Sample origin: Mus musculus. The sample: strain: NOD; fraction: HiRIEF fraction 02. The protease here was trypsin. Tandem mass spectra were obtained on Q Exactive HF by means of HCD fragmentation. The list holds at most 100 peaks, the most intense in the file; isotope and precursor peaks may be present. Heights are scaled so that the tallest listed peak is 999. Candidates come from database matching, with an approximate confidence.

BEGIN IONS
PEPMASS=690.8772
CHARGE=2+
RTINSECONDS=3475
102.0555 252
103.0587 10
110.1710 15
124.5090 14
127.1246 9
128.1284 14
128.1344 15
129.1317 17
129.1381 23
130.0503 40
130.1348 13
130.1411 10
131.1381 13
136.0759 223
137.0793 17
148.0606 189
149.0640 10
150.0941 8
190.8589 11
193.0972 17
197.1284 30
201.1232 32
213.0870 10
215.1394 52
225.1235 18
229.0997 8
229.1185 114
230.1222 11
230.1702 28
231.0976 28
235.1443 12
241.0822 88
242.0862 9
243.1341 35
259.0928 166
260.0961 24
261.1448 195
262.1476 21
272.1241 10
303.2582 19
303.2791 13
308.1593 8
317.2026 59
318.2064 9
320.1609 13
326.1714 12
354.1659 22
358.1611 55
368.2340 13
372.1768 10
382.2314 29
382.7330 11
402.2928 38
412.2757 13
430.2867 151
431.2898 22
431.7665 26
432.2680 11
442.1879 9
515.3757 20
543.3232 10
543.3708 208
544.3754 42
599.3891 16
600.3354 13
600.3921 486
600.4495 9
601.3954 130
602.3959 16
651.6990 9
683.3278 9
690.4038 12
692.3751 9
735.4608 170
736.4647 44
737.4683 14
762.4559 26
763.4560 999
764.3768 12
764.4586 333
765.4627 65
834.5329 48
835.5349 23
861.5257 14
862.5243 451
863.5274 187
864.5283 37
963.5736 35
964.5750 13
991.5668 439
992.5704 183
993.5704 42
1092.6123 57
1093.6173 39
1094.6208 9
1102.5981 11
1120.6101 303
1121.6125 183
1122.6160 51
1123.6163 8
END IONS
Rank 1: (+229.16)-SIIGYVEELE (very strong)
PTMs: a TMT 6/10/11-plex tag on the N-terminus | Backbone bonds with an ion: 9 of 9
Explained peaks: 102.0555 imm(E), 103.0587 imm(E) isotope, 127.1246 reporter, 128.1284 reporter, 128.1344 reporter, 129.1317 reporter, 129.1381 reporter, 130.0503 y1-H2O, 130.1348 reporter, 130.1411 reporter, 131.1381 reporter, 136.0759 imm(Y), 137.0793 imm(Y) isotope, 148.0606 y1, 149.0640 y1 isotope, 201.1232 int VE-CO, 229.1185 int VE, 230.1222 int VE isotope, 230.1702 intact tag, 231.0976 int EE-CO, 241.0822 int EE-H2O, 242.0862 int EE-H2O isotope, 243.1341 y2-H2O, 259.0928 int EE, 260.0961 int EE isotope, 261.1448 y2, 262.1476 y2 isotope, 317.2026 b1, 318.2064 b1 isotope, 320.1609 int GYV, 358.1611 int VEE, 372.1768 y3-H2O, 402.2928 a2, 412.2757 b2-H2O, 430.2867 b2, 431.2898 b2 isotope, 515.3757 a3, 543.3708 b3, 544.3754 b3 isotope, 600.3921 b4, 601.3954 b4 isotope, 602.3959 b4 2nd isotope, 735.4608 a5, 736.4647 a5 isotope, 737.4683 a5 2nd isotope, 763.4560 b5, 764.4586 b5 isotope, 765.4627 b5 2nd isotope, 834.5329 a6, 835.5349 a6 isotope, 862.5243 b6, 863.5274 b6 isotope, 864.5283 b6 2nd isotope, 963.5736 a7, 964.5750 a7 isotope, 991.5668 b7, 992.5704 b7 isotope, 993.5704 b7 2nd isotope, 1092.6123 a8, 1093.6173 a8 isotope, 1094.6208 a8 2nd isotope, 1102.5981 b8-H2O, 1120.6101 b8, 1121.6125 b8 isotope, 1122.6160 b8 2nd isotope, 1123.6163 b8 3rd isotope